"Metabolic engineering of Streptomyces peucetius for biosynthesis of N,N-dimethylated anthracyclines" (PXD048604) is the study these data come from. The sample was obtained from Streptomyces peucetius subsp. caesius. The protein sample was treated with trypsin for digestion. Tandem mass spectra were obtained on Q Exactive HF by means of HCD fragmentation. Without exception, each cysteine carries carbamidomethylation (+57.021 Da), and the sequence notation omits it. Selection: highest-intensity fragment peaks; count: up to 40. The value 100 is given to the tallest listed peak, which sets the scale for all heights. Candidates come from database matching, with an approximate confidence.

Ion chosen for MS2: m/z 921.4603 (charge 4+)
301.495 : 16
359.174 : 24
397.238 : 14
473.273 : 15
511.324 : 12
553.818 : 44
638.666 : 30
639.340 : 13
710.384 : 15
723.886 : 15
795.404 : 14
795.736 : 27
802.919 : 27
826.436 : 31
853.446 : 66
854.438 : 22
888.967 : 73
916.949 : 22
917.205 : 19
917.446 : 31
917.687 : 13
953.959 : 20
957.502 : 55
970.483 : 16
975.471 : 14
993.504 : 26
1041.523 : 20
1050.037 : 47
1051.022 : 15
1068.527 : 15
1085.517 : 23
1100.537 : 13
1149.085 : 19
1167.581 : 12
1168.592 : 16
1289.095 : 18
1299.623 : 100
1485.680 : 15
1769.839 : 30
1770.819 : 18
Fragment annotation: 397.238 = y6++, 553.818 = y9++ +LAE, 723.886 = y13++, 802.919 = y15++ +GT, 853.446 = y16++ +T, 888.967 = y17++ +A, 957.502 = y18++ +H, 638.666 = y18+++, 1050.037 = y20++ +NA, 795.404 = y22+++ +WV, 826.436 = b8+, 970.483 = b10+ +GS, 1085.517 = b11+ +D, 1299.623 = b13+ +VD, 1485.680 = b14+ +W, 1769.839 = b17+ +VNA, 953.959 = b18++ +H, 1068.527 = b21++ +ATG, 1167.581 = b23++ +TP, 1289.095 = b26++ +AGD, 1041.523 = y20-NH3++, 916.949 = precursor-H2O++++, 917.205 = precursor-NH3++++, 795.736 = y22+++ isotope
Candidates, best first: {"ALEAGRIDGSDVDWVNAHATGTPAGDLAEFTTLRR": "90%"}
Mods: none | Error: -0.4 ppm | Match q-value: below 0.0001